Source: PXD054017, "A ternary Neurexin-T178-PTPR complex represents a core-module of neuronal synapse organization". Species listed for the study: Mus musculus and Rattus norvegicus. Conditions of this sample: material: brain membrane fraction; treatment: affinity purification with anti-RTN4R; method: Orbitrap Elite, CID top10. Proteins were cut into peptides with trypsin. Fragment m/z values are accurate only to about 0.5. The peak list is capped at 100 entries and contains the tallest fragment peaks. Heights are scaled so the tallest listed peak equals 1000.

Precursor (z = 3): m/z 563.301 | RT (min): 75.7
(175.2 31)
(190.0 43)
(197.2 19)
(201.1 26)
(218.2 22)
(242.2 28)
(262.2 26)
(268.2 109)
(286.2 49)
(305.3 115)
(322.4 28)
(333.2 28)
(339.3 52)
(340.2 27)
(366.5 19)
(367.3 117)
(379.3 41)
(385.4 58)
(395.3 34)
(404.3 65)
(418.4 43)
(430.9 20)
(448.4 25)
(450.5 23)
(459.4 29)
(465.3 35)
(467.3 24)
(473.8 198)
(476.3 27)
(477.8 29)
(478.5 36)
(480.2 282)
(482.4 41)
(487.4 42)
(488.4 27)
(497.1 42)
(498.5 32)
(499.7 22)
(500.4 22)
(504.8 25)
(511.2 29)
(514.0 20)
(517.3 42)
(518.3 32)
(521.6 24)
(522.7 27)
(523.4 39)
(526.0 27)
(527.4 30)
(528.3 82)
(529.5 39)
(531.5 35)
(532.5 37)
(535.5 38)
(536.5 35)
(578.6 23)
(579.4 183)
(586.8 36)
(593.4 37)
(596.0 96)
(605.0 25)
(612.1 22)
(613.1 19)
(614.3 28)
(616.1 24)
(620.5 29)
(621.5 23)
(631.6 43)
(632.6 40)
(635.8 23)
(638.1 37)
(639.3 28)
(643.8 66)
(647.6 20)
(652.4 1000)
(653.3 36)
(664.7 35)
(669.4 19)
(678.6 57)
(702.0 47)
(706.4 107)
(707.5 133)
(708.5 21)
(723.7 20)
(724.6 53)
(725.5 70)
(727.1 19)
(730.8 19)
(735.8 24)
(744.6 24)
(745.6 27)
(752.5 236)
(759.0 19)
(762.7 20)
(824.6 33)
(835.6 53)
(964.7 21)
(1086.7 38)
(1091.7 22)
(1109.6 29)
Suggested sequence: ALTVPELT(+27.99)QQVFDAK - fairly confident, 90%
Modifications: formylation on T8
Molecular formula: C76H122N18O25
Calculated mass: 1686.8829 Da
Explained intensity: 49%
Bond coverage: 9 of 14
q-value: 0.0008
Neutral mass: 1686.881 Da
Residues the ladder does not order: A1-L2, P5-L7, T8-Q9, A14-K15
Peaks accounted for:
652.4 y11++
480.2 y4
752.5 y13++
473.8 y8-H2O++
579.4 y5
707.5 y6
367.3 b4-H2O
268.2 b3-H2O
706.4 b7-H2O
596.0 b11-H2O++
385.4 b4
724.6 b7
286.2 b3
333.2 y3
218.2 y2
708.5 y6 M+1